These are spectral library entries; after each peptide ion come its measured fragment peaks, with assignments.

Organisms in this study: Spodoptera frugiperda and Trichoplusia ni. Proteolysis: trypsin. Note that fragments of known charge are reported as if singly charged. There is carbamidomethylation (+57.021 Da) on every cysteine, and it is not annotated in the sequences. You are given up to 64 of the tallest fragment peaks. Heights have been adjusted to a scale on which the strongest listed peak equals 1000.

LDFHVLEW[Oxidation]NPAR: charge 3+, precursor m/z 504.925
[110.072,808] <H immonium>
[120.081,363] <F immonium>
[129.102,198]
[130.065,63]
[130.086,73]
[136.076,165]
[146.060,110]
[147.113,118]
[157.076,91]
[158.060,87]
[158.092,115] <y1-17>
[169.097,64] <internal PA>
[172.108,163] <y3^2>
[175.087,300]
[175.119,810] <y1>
[183.055,74]
[183.113,87]
[183.149,115]
[185.071,123]
[201.123,214] <a2>
[209.140,113] <internal HV-28>
[211.144,90]
[212.103,262] <internal NP>
[215.139,61]
[229.116,137] <b2>
[237.135,148] <internal HV>
[246.156,121] <y2>
[257.140,109] <internal FH-28>
[271.119,78]
[271.176,96]
[277.118,131]
[285.135,298] <internal FH>
[288.203,138]
[299.114,111]
[326.182,151] <y3-17>
[343.209,1000] <y3>
[368.174,333]
[382.150,63]
[384.203,179] <internal FHV>
[397.209,81]
[400.162,321] <internal DFH>
[419.243,236]
[440.226,107] <y4-17>
[457.252,375] <y4>
[485.251,135] <a4>
[499.230,139] <internal DFHV>
[513.245,283] <b4>
[530.270,87]
[548.287,490]
[584.320,148] <a5>
[594.308,67] <b5-18>
[612.313,342] <b5>
[624.289,73]
[641.314,519]
[647.354,347]
[659.327,107] <y5>
[708.478,94]
[725.394,103] <b6>
[764.374,206]
[854.442,62] <b7>
[863.443,75]
[901.452,152] <y7>
[971.501,62]
[1000.522,105] <y8>
Confidence in the match: probable, 90%

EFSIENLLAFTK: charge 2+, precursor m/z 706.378
[110.072,177]
[120.081,960] <F immonium>
[129.102,353] <y1-18>
[130.087,167] <y1-17>
[136.076,292]
[143.118,42]
[147.113,334] <y1>
[155.118,98]
[156.077,79]
[166.086,83]
[169.097,82]
[171.113,37]
[173.129,468] <internal SI-28>
[174.055,91]
[175.119,183]
[183.055,150]
[183.113,81] <internal SI-18>
[183.149,125]
[185.165,71]
[186.091,75]
[200.138,65] <internal NL-28>
[201.123,170] <internal SI>
[204.102,38]
[204.134,117]
[211.144,65]
[214.118,44]
[215.139,71] <internal IE-28>
[221.128,40]
[226.119,38]
[228.133,133] <internal NL>
[230.149,45] <y2-18>
[231.113,489]
[235.107,42] <internal FS>
[243.133,134] <internal IE>
[244.092,108] <internal EN>
[244.166,96]
[245.129,105]
[248.160,292] <y2>
[249.123,1000] <a2>
[259.108,287] <b2-18>
[277.118,124] <b2>
[318.140,44]
[328.129,144]
[339.165,110] <internal IEN-18>
[341.218,300] <internal NLL>
[346.140,311] <b3-18>
[351.204,138]
[357.176,199] <internal IEN>
[382.134,42]
[395.230,423] <y3>
[412.258,66] <internal NLLA>
[413.217,204]
[431.229,62]
[466.265,457] <y4>
[470.260,64] <internal IENL>
[541.291,46]
[579.348,221] <y5>
[628.310,153]
[692.433,87] <y6>
[806.481,201] <y7>
[815.391,39] <b7-18>
[918.501,40] <y8-17>
[935.523,440] <y8>
[1135.631,75] <y10>
Confidence in the match: confident, 99%

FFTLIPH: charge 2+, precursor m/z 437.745
[110.072,70] <H immonium>
[116.071,10]
[120.081,1000] <F immonium>
[129.102,20]
[130.086,19]
[147.113,22]
[156.077,210] <y1>
[166.061,11]
[176.107,11]
[187.144,34] <internal TL-28>
[197.128,11] <internal TL-18>
[215.139,43] <internal TL>
[219.149,11]
[221.128,13] <internal FT-28>
[231.113,12] <internal FT-18>
[233.165,11]
[235.119,290] <y2-18>
[249.123,12] <internal FT>
[253.130,557] <y2>
[260.197,11]
[267.149,221] <a2>
[295.144,31] <b2>
[344.197,31]
[366.214,25] <y3>
[378.181,12] <b3-18>
[566.419,15]
[709.403,17] <y6-18>
[900.414,20]
[928.408,17]
Confidence in the match: probable, 90%

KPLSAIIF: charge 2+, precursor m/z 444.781
[110.071,97]
[120.081,1000] <F immonium>
[129.102,310]
[130.086,108]
[131.118,200]
[133.086,37]
[136.076,51]
[147.113,218]
[149.059,23]
[157.133,23] <internal AI-28>
[166.086,726] <y1>
[175.119,92]
[183.113,27] <internal LS-18>
[183.149,55] <internal PL-28>
[185.128,23] <internal AI>
[197.128,54]
[199.180,23]
[201.123,43] <internal LS>
[208.096,52]
[211.144,59] <internal PL>
[215.138,36]
[216.134,33]
[225.123,97]
[226.155,71] <b2>
[229.116,39]
[233.164,47]
[242.150,134]
[243.133,171]
[266.112,39]
[272.159,48] <internal LSA>
[276.170,40]
[279.169,101] <y2>
[294.181,193]
[298.176,56] <internal PLS>
[321.228,92] <b3-18>
[339.238,130] <b3>
[341.217,24]
[351.202,114]
[354.165,49]
[356.217,77]
[369.213,218] <internal PLSA>
[371.191,43]
[380.225,30]
[407.261,100]
[416.262,35]
[426.268,28] <b4>
[452.325,41]
[454.301,53]
[466.265,23]
[479.296,40] <b5-18>
[482.296,125] <internal PLSAI>
[497.307,233] <b5>
[536.309,53]
[563.329,44]
[565.372,27]
[582.397,116] <a6>
[592.380,100] <b6-18>
[610.391,667] <b6>
[649.391,129]
[662.396,40]
[695.477,41] <a7>
[723.475,105] <b7>
[760.421,97]
[777.434,73]
Confidence in the match: confident, 99%

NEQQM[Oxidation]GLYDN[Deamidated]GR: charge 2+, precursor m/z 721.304
[110.072,71]
[112.087,24] <R-17 immonium>
[115.087,30]
[129.066,49]
[129.102,60]
[130.087,24]
[136.076,51] <Y immonium>
[138.055,63]
[146.093,26]
[147.113,36]
[158.092,49] <y1-17>
[171.077,29]
[173.128,100]
[175.119,138] <y1>
[185.056,31]
[195.074,23]
[198.088,25]
[199.071,63]
[201.123,33]
[212.103,28]
[215.114,31] <y2-17>
[216.098,137] <a2>
[217.137,39]
[226.082,87] <b2-18>
[232.140,1000] <y2>
[239.114,33]
[240.098,84]
[244.093,132] <b2>
[245.132,37]
[257.124,44] <internal QQ>
[261.119,34]
[268.092,40]
[301.162,52]
[329.156,44] <y3-18>
[330.139,51] <y3-17>
[337.113,25]
[338.098,31]
[347.167,441] <y3>
[354.140,26] <b3-18>
[355.124,33] <b3-17>
[368.157,25]
[372.151,97] <b3>
[387.133,38]
[396.150,32]
[444.154,64]
[462.193,135] <y4>
[500.209,24] <b4>
[625.257,259] <y5>
[703.302,44]
[738.343,50] <y6>
[795.363,272] <y7>
[851.375,23]
[878.399,154] <y8-64>
[942.399,87] <y8>
[989.432,85]
[1006.457,83] <y9-64>
[1052.445,26] <y9-18>
[1053.436,26] <y9-17>
[1099.479,24]
[1116.505,61]
[1117.493,33]
[1134.515,23] <y10-64>
[1180.505,40] <y10-18>
[1441.668,240]
Confidence in the match: confident, 99%